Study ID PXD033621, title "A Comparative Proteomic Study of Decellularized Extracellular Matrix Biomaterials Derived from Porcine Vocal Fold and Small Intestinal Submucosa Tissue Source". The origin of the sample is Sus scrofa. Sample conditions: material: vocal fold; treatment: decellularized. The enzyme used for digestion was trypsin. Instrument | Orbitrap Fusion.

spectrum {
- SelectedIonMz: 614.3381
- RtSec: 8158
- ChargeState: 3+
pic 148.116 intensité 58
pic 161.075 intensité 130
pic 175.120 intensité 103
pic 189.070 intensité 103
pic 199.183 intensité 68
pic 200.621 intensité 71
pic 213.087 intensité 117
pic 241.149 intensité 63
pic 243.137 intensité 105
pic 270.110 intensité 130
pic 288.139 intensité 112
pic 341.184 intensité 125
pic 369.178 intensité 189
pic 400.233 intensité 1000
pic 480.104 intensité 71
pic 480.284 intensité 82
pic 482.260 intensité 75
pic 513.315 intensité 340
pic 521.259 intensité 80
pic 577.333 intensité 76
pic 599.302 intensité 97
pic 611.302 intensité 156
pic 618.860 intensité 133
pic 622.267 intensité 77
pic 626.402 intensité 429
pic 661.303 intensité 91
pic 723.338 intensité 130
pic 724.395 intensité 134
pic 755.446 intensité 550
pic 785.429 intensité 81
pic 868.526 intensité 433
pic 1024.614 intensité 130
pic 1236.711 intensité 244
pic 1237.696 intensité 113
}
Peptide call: GMVFGIPDGVLELIPQR [confident]
Molecular formula: C84H137N21O23S
Monoisotopic mass: 1839.9917 Da
Intensity explained: 76%
Neutral mass: 1839.992 Da
Residues the ladder does not order: G1-M2, F4-I6, P7-D8, G9-V10, P15-Q16
Ions assigned: y1 +R (175.120), y3 +PQ (400.233), y3^2+ (200.621), y4 +I (513.315), y5 +L (626.402), y6 +E (755.446), y7 +L (868.526), y9 +GV (1024.614), y11 +PD (1236.711), y11^2+ (618.860), b2 +GM (189.070), b3 +V (288.139), a2 (161.075), internal PD (213.087), internal LE (243.137), internal PDG (270.110), internal PDGV (369.178), internal PDGVLE (611.302)